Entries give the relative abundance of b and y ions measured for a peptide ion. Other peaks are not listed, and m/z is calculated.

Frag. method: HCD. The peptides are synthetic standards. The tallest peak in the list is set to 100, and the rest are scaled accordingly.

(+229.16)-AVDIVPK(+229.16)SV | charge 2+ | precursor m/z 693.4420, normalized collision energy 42
301.207 36% b1, 400.276 14% b2, 515.303 100% b3, 562.376 4% y3,
591.387 5% b7++, 628.387 43% b4, 634.903 2% b8++, 659.429 79% y4,
727.455 28% b5, 758.497 8% y5, 871.581 4% y6, 986.608 3% y7,
1085.677 2% y8

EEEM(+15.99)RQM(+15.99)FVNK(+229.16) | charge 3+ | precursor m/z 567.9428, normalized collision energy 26
245.663 3% y2++, 259.092 5% b2, 295.197 4% y3++, 368.731 2% y4++,
376.276 14% y1, 388.135 1% b3, 410.169 2% b6++, 442.249 2% y5++,
483.686 7% b7++, 490.319 100% y2, 506.278 1% y6++, 557.221 7% b8++,
584.329 9% y7++, 589.387 29% y3, 606.755 2% b9++, 657.847 10% y8++,
722.368 19% y9++, 736.456 14% y4, 786.889 2% y10++, 819.330 2% b6,
883.491 1% y5, 966.366 2% b7, 1113.434 2% b8

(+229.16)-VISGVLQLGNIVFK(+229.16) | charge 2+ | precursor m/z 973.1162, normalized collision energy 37
329.239 100% b1, 376.276 68% y1, 442.323 58% b2, 523.344 89% y2,
529.355 31% b3, 586.376 59% b4, 622.413 56% y3, 685.445 91% b5,
735.497 16% y4, 798.529 59% b6, 849.540 13% y5, 906.561 57% y6,
926.587 69% b7, 1019.645 32% y7, 1039.671 27% b8, 1096.693 13% b9,
1147.704 23% y8, 1210.736 29% b10, 1260.788 26% y9, 1323.820 20% b11,
1359.856 4% y10, 1416.878 11% y11, 1422.888 13% b12, 1503.910 20% y12,
1569.957 3% b13, 1616.994 13% y13